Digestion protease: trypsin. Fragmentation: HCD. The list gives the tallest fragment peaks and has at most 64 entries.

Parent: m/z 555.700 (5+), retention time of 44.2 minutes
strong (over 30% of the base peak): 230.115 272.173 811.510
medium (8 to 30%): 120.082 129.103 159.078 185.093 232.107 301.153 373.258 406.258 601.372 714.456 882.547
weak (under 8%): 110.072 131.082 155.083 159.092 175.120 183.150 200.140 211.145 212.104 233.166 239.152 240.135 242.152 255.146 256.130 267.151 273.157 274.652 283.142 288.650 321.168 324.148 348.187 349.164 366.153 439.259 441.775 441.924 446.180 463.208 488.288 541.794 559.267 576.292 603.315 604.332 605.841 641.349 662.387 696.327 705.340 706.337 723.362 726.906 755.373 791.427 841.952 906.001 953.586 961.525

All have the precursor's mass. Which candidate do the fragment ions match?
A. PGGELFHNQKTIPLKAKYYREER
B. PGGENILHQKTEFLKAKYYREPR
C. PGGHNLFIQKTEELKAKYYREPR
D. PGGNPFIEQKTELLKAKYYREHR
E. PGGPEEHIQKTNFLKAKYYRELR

C, PGGHNLFIQKTEELKAKYYREPR. b and y ions matched in the spectrum: 4 for A, 8 for B, 19 for C, 3 for D and 3 for E.

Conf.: high, 90%
Peak assignments:
- 110.072: imm(H)
- 120.082: imm(F)
- 155.083: b2
- 175.120: y1
- 212.104: b3
- 232.107: b5²⁺
- 255.146: y2-NH3
- 272.173: y2
- 288.650: b6²⁺
- 321.168: a4
- 349.164: b4
- 366.153: internal GGHN
- 441.924: y10³⁺
- 446.180: b5-NH3
- 463.208: b5
- 488.288: internal NLFI
- 541.794: y8²⁺
- 559.267: b6-NH3
- 576.292: b6
- 604.332: y14³⁺
- 605.841: y9²⁺
- 662.387: y10²⁺
- 706.337: b7-NH3
- 723.362: b7
- 726.906: y11²⁺
- 791.427: y12²⁺
- 841.952: y13²⁺
- 906.001: y14²⁺
- 961.525: y15-NH3²⁺